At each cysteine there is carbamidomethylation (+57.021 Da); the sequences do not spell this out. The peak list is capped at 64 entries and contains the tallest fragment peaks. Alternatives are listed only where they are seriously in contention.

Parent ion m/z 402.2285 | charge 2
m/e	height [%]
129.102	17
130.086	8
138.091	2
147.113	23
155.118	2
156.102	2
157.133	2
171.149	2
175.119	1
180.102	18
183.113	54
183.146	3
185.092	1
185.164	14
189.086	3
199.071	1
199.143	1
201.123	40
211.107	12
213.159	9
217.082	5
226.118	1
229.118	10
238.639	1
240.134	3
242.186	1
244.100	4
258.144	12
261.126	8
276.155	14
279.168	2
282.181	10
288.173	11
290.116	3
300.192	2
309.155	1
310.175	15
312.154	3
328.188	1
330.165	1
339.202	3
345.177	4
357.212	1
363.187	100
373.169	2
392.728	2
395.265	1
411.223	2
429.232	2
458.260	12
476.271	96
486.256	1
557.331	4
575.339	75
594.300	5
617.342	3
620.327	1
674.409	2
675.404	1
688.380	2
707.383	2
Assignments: 147.113 y1; 276.155 y2; 363.187 y3; 476.271 y4; 238.639 y4 2+; 575.339 y5; 288.173 y5 2+; 674.409 y6; 229.118 b2; 328.188 b3; 129.102 y1-H2O; 130.086 y1-NH3; 258.144 y2-H2O; 345.177 y3-H2O; 458.260 y4-H2O; 557.331 y5-H2O; 279.168 y5-H2O 2+; 211.107 b2-H2O; 310.175 b3-H2O; 201.123 a2; 300.192 a3; 171.149 int. VV-CO; 185.164 int. VL-CO; 189.086 int. SE-CO; 199.071 int. SE-H2O; 199.143 int. VV; 213.159 int. VL; 217.082 int. SE; 312.154 int. LSE-H2O; 330.165 int. LSE; 429.232 int. VLSE
Peptide candidates: {"EVVLSEK": "70%", "Q(+0.98)VVLSEK": "20%"}

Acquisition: Species of origin: Homo sapiens. Enzyme: trypsin. Fragmentation was done with HCD.